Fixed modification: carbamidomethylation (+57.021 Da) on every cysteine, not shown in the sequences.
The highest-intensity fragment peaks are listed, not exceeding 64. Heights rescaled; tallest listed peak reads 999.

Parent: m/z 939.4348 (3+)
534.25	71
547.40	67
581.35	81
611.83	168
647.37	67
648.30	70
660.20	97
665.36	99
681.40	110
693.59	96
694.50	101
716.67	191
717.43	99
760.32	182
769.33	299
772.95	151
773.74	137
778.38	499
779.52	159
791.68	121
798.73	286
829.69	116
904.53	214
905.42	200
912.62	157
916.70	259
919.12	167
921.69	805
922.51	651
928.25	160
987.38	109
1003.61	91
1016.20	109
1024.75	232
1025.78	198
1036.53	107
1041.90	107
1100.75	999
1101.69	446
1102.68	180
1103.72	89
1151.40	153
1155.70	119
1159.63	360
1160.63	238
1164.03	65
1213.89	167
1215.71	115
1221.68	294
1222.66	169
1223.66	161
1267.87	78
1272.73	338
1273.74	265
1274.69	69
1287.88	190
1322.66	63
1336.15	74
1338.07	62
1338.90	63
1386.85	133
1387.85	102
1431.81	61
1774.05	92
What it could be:
1. FENVGM[Oxidation]ENVANPIIIDQFYCDSPK (very likely)
Monoisotopic mass: 2815.2833 Da; Cleavages seen: 11 of 23; Precursor neutral mass: 2815.283 Da
What each peak is: 769.33 is y6; 1159.63 is y9; 1272.73 is y10; 693.59 is y11 2+; 798.73 is y13 2+; 1164.03 is y20 2+; 1213.89 is y21 2+; 547.40 is b5; 694.50 is b6; 1036.53 is b9; 1221.68 is b11; 660.20 is b12 2+; 1431.81 is b13; 716.67 is b13 2+; 772.95 is b14 2+; 829.69 is b15 2+; 1024.75 is b18 2+; 1160.63 is y9 13C; 1222.66 is b11 13C; 1273.74 is y10 13C

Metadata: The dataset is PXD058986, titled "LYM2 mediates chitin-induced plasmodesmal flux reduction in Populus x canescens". Sampled organism(s): Populus tremula x Populus alba. Sample conditions: strain: INRA 717-1B4; material: leaf; extract: chitin bead affinity pull-down, SDS-PAGE gel slice in-gel tryptic digest. Proteins were digested with trypsin. Acquired on LTQ Orbitrap Velos. Expect fragment mass errors of up to 0.5 m/z.